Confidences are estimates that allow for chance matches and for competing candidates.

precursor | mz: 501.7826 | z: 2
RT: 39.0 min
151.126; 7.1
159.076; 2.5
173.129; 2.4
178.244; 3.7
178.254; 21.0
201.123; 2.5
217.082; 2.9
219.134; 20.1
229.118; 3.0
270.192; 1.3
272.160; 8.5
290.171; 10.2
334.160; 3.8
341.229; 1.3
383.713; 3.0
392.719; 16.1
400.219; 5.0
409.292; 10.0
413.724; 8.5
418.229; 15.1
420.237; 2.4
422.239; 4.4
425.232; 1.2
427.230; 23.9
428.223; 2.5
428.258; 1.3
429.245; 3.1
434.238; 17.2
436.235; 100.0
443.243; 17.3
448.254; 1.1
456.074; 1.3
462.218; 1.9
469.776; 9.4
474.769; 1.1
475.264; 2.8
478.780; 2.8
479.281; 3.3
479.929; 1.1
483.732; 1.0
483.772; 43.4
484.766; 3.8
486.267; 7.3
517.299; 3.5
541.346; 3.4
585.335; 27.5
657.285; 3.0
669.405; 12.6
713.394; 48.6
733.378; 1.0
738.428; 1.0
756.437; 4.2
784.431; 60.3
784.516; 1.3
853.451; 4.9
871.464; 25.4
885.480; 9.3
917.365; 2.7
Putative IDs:
#1 RLSEVQASL: 99%
Modified residues: none; Theoretical neutral mass: 1001.5506 Da; Explained intensity: 65%; Bond coverage: 6 of 8; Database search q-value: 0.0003; Neutral mass: 1001.551 Da
Peak assignments: 159.076 [int(AS)] | 201.123 [y2-H2O] | 217.082 [int(SE)] | 219.134 [y2] | 229.118 [int(EV)] | 270.192 [b2] | 272.160 [y3-H2O] | 290.171 [y3] | 383.713 [b7-H2O^2] | 392.719 [b7^2] | 400.219 [y4-H2O] | 418.229 [y4] | 427.230 [b8-H2O^2] | 436.235 [b8^2] | 486.267 [b4] | 517.299 [y5] | 585.335 [b5] | 713.394 [b6] | 733.378 [y7] | 756.437 [a7] | 784.431 [b7] | 853.451 [b8-H2O] | 871.464 [b8]

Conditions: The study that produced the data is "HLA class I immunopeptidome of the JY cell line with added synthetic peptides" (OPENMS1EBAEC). The analysed material came from Homo sapiens. Sample details: strain: JY cell line. No protease was used to prepare these peptides. The fragmentation method was CID.